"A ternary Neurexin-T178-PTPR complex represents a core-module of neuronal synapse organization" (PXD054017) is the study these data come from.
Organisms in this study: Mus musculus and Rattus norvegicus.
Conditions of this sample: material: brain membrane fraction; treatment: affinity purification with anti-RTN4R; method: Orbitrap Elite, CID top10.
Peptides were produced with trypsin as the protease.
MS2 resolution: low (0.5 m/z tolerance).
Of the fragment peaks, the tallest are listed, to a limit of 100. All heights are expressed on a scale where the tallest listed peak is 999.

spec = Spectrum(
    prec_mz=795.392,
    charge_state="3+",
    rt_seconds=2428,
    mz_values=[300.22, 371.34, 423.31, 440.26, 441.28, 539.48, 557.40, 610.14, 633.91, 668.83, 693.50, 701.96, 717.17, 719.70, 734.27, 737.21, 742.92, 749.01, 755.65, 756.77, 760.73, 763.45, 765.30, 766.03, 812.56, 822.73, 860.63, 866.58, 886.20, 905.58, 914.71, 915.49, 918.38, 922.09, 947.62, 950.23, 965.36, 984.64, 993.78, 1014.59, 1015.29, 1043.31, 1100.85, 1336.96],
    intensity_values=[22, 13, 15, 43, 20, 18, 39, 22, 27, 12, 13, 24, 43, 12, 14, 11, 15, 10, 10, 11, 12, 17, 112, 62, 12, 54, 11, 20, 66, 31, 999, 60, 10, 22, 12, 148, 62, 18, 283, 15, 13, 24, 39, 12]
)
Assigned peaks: 300.22 b3 | 557.40 b6 | 610.14 y18³⁺ | 633.91 y19³⁺ | 717.17 y13²⁺ | 765.30 y14²⁺ | 822.73 y16²⁺ | 905.58 y18-H2O²⁺ | 914.71 y18²⁺ | 950.23 y19²⁺ | 965.36 b20²⁺ | 993.78 y20²⁺ | 1043.31 y21²⁺ | 1100.85 y22²⁺
Suggested sequence: LADVSAPSGGPPPPH(cam)SPYSGPPSR
Confidence in the match: 0.70
Other possibilities: none of these (0.30)
Observed mass: 2383.154 Da